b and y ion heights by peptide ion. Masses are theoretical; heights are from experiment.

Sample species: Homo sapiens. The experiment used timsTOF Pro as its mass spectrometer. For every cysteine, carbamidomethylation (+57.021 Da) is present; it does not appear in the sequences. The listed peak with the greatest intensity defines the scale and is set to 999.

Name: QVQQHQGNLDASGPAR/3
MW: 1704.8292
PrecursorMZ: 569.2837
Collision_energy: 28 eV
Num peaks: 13
228.1343 738 b2+
400.2303 630 y4+
487.2623 999 y5+
558.2994 925 y6+
611.7998 637 y12++
673.3264 892 y7+
730.8475 691 b14++
739.8584 67 y14++
786.4105 818 y8+
789.3926 677 y15++
900.4534 429 y9+
957.4749 402 y10+
1222.5923 335 y12+

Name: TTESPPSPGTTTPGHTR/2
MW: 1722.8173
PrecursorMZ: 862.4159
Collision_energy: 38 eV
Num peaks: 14
419.1772 692 b4+
516.2300 634 b5+
567.2997 999 y5+
668.3475 653 y6+
700.3148 932 b7+
769.3951 471 y7+
854.3890 509 b9+
870.4428 279 y8+
927.4643 624 y9+
955.4367 711 b10+
1024.5171 855 y10+
1208.6018 355 y12+
1305.6545 682 y13+
1521.7292 643 y15+

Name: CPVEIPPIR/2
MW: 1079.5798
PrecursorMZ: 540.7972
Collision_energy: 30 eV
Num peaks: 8
357.1591 659 b3+
482.3085 692 y4+
486.2017 480 b4+
595.3926 764 y5+
599.2858 430 b5+
724.4352 999 y6+
823.5036 547 y7+
920.5564 675 y8+

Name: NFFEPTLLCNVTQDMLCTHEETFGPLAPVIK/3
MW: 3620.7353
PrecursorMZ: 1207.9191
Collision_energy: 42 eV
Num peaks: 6
409.1870 421 b3+
456.3181 512 y4+
538.2296 999 b4+
719.3904 743 y13++
849.4141 578 b7+
1542.7638 479 y27++

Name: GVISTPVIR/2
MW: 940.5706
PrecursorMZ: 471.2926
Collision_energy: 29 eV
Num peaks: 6
270.1812 132 b3+
288.2030 243 y2+
357.2133 201 b4+
387.2714 216 y3+
654.3821 162 b7+
672.4039 999 y6+

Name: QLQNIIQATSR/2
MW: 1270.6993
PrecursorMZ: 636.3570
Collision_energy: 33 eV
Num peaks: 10
434.2358 328 y4+
484.2514 656 b4+
562.2944 866 y5+
675.3784 788 y6+
788.4625 453 y7+
838.4781 578 b7+
902.5054 695 y8+
909.5153 617 b8+
1030.5640 999 y9+
1143.6481 359 y10+

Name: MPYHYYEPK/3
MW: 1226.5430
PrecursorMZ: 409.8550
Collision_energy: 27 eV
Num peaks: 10
244.1656 587 y2+
418.7005 999 y6++
529.2228 663 b4+
536.2715 732 y4+
548.7585 701 y8++
692.2861 846 b5+
699.3348 633 y5+
836.3937 442 y6+
855.3494 602 b6+
999.4570 686 y7+

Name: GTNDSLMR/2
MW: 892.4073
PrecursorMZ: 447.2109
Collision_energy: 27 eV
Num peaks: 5
306.1594 411 y2+
419.2435 331 y3+
506.2755 327 y4+
621.3025 490 y5+
735.3454 999 y6+

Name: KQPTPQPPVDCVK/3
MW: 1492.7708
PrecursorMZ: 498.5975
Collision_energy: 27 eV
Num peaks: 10
406.2119 435 y3+
455.2613 870 b4+
521.2388 530 y4+
552.3140 700 b5+
619.3159 489 y11++
620.3073 292 y5+
680.3726 489 b6+
717.3600 754 y6+
814.4128 999 y7+
874.4781 482 b8+